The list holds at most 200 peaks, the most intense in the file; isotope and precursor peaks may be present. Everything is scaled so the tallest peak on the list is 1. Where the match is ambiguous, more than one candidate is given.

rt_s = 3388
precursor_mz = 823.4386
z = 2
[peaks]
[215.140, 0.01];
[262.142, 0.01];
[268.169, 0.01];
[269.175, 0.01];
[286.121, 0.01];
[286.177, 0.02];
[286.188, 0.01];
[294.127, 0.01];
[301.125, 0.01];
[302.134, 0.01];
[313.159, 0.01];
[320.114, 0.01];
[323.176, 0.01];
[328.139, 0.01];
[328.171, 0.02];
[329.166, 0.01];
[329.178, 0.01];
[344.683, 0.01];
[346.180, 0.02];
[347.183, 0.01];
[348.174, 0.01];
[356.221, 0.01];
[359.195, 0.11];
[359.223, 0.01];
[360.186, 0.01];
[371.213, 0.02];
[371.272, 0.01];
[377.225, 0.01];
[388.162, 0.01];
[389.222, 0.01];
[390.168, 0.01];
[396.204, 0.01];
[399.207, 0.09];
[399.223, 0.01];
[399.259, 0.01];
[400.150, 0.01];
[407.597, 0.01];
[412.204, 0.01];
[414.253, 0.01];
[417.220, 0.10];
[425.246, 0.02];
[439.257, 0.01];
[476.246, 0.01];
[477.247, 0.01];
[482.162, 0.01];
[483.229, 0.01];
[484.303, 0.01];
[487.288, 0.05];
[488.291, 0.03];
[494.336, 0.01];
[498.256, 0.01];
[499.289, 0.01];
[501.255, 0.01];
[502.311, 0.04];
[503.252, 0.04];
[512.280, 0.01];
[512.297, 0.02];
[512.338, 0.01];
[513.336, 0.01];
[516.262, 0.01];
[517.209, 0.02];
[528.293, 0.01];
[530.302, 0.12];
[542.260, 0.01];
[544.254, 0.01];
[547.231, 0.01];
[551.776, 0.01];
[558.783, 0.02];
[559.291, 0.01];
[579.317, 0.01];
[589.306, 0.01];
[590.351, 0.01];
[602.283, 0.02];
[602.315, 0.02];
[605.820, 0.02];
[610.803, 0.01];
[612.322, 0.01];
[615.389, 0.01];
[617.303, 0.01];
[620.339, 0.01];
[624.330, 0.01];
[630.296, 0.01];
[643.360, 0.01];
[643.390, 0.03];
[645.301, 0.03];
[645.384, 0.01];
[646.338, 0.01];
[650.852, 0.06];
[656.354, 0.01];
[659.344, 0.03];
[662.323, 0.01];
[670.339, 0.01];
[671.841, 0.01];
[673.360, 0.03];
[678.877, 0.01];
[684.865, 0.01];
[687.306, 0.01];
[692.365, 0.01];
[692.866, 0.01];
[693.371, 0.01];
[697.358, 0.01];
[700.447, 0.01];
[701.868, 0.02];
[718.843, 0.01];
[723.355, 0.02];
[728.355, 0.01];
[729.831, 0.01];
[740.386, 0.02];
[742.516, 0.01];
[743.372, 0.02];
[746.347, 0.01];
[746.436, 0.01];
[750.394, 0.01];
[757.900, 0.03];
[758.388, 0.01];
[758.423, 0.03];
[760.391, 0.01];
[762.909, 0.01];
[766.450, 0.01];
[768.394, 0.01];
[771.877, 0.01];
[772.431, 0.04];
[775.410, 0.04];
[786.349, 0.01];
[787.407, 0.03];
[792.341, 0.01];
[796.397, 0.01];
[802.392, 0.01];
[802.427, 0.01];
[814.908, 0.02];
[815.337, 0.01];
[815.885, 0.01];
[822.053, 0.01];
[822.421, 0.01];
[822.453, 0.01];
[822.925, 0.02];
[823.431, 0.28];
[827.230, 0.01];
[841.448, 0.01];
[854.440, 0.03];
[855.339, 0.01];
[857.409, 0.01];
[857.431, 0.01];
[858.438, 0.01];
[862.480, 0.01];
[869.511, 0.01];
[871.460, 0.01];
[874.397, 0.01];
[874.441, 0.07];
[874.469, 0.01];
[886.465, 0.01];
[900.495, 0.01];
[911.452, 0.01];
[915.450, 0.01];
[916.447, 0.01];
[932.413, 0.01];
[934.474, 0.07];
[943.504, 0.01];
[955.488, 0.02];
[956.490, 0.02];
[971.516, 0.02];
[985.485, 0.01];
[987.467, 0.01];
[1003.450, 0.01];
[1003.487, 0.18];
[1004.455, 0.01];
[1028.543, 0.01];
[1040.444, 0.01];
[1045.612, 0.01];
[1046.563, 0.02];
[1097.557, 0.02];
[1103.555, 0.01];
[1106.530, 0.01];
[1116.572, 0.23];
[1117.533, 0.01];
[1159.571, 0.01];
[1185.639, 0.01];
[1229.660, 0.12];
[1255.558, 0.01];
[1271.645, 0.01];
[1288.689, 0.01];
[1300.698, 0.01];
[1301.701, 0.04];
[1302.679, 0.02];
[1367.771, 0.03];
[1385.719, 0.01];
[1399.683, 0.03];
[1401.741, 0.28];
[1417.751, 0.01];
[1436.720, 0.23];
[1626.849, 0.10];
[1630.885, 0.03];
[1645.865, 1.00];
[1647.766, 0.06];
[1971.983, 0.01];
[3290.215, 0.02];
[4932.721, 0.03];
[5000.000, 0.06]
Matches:
1) MLTAIIESNWKPDK: 0.99
Calculated mass: 1644.8545 Da; Precursor mass error: +4.9 ppm; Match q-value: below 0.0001; Measured neutral mass: 1644.863 Da
Fragment annotation: prec+ (1645.865), y12+ (1401.741), y9+ (1116.572), y8+ (1003.487), y10+ (1229.660), b5+ (530.302), y3+ (359.195), b4+ (417.220), b4-H2O+ (399.207), y7+ (874.441), y11++ (650.852), y4+ (487.288), a5+ (502.311), b7+ (772.431), b6+ (643.390), y6+ (787.407), y5+ (673.360), y13++ (757.900), y4+ 13C (488.291), b9-H2O+ (955.488), y9++ (558.783), internal LTA (286.177), b9-H2O+ 13C (956.490), prec-NH3++ (814.908), b5-H2O+ (512.297), b3+ (346.180), b3-H2O+ (328.171), internal ESNW (517.209), y8-H2O+ (985.485), y7-NH3+ (857.409), a4+ (389.222), y12-H2O++ 13C2 (693.371), y11+ (1300.698), b10+ (1159.571), y2+ (262.142), y12-H2O++ (692.365), internal LTA-H2O (268.169), internal LTAI (399.259), a6+ (615.389), b13++ (750.394), y12-H2O++ 13C (692.866), internal IIE (356.221), internal SNW (388.162), b8-H2O+ (841.448), b3+ 13C (347.183), y5-NH3+ (656.354), internal LT (215.140)

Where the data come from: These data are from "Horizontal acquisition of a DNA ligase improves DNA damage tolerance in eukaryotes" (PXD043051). The sample was prepared from Adineta vaga. The sample: material: whole animal soluble protein extract. enzyme=trypsin. Instrument for these spectra: timsTOF Pro.